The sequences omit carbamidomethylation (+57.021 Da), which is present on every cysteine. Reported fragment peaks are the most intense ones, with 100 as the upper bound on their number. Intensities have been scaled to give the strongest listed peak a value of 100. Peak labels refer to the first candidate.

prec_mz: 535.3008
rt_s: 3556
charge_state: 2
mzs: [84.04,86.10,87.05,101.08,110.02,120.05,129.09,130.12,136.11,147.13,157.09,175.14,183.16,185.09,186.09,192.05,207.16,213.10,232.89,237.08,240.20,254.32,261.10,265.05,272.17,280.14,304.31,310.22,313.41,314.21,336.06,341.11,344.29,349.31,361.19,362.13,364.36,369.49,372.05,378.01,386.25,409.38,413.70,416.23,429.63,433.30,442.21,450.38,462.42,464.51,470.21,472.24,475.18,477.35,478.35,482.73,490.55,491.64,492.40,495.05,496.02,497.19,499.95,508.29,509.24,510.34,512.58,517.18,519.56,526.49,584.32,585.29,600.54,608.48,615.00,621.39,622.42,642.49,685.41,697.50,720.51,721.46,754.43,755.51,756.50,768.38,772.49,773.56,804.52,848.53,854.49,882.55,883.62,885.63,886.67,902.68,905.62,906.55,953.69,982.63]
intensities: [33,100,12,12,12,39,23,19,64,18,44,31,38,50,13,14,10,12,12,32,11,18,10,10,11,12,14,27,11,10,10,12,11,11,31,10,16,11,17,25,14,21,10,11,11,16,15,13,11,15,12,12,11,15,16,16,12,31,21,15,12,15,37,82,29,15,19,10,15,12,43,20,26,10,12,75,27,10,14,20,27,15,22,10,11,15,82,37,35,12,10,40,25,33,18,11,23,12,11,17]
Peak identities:
147.13 → y1 +K
310.22 → y2 +Y
409.38 → y3 +V
685.41 → y5 +YL
772.49 → y6 +S
885.63 → y7 +I
982.63 → y8 +P
185.09 → b2 +SP
280.14 → b3-H2O
905.62 → b8-H2O
157.09 → a2
526.49 → p-H2O++
86.10 → immonium L/I
136.11 → immonium Y
773.56 → y6 M+1
886.67 → y7 M+1
906.55 → b8-H2O M+1
Top candidate: SPISYLVYK [0.99]
Mods: none
Mass error: +1.4 ppm
Share of listed intensity explained: 27%
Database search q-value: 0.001
Protein: O-acyltransferase WSD1 C-terminal domain-containing protein (TGME49_255980, S8GBI9)
Protein's organism: Toxoplasma gondii
Precursor neutral mass: 1068.587 Da
Stretches of unproven order: Y5-L6

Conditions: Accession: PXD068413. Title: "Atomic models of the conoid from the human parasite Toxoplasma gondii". Taxonomy: Toxoplasma gondii. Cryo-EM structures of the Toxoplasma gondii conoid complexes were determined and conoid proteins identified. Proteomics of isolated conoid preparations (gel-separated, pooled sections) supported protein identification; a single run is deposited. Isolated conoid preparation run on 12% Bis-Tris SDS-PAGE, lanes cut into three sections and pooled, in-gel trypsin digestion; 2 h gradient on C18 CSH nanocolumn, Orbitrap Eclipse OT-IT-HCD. Proteins were cut into peptides with trypsin. Spectrometer: Orbitrap Eclipse. Fragment masses are of low resolution, good to about 0.5 m/z.